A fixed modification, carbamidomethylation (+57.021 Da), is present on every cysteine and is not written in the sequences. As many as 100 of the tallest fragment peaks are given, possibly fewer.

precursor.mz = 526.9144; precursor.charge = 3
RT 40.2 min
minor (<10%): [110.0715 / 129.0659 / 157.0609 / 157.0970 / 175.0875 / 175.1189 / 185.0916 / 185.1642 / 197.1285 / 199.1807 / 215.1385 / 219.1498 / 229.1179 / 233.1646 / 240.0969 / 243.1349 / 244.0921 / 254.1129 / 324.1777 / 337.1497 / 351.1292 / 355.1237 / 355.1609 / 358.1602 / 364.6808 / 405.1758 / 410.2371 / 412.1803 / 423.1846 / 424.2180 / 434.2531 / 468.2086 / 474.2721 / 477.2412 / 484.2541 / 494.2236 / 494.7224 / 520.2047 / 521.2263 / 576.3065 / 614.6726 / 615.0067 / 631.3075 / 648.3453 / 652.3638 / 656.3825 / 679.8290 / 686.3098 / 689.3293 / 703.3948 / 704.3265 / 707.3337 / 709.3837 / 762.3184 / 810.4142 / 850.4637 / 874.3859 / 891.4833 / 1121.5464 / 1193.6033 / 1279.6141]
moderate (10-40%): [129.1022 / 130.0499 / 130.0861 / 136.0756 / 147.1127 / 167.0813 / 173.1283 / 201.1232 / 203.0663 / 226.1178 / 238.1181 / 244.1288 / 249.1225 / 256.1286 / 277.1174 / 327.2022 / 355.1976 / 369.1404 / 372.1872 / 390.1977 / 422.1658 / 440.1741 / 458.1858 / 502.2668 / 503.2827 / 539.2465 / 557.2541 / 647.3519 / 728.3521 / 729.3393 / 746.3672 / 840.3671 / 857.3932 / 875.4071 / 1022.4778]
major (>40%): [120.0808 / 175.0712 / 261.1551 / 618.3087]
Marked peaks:
- y1, 147.1127
- y2, 261.1551
- y3, 390.1977
- y4, 503.2827
- y5, 618.3087
- y6, 746.3672
- y7, 875.4071
- y8, 1022.4778
- y9, 1121.5464
- y11, 1279.6141
- b2, 203.0663
- b5, 458.1858
- b6, 557.2541
- b7, 704.3265
- y1-H2O, 129.1022
- y1-NH3, 130.0861
- y2-NH3, 244.1288
- y3-H2O, 372.1872
- y6-H2O, 728.3521
- y6-NH3, 729.3393
- y6-H2O++, 364.6808
- y7-H2O, 857.3932
- y11-H2O++, 631.3075
- y12-H2O++, 679.8290
- b4-H2O, 369.1404
- b5-H2O, 440.1741
- b6-H2O, 539.2465
- b7-H2O, 686.3098
- a2, 175.0712
- internal-SP-CO, 157.0970
- internal-SP-H2O, 167.0813
- internal-SP, 185.0916
- internal-DL-CO, 201.1232
- internal-LE-CO, 215.1385
- internal-DL, 229.1179
- internal-PSA-H2O, 238.1181
- internal-LE, 243.1349
- internal-QD, 244.0921
- internal-FE-CO, 249.1225
- internal-PSA, 256.1286
- internal-FE, 277.1174
- internal-PSAV, 355.1976
- internal-DLE, 358.1602
- internal-FEQ, 405.1758
- internal-PSAVF, 502.2668
- internal-FEQD, 520.2047
- Imm-F, 120.0808
Assignment: DSPSAVFEQDLENK (very strong, 99%)
Mass error: +0.3 ppm
Share of listed intensity explained: 71%
Cleavages seen: 11 of 13
Protein match: Ubiquitin carboxyl-terminal hydrolase 38 (USP38, Q8NB14)
Position in protein: 894-907
Residues whose order the peaks leave open: D1-S2, S4-A5

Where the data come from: The sample is from Homo sapiens. The protease used was trypsin. Fragmented using HCD.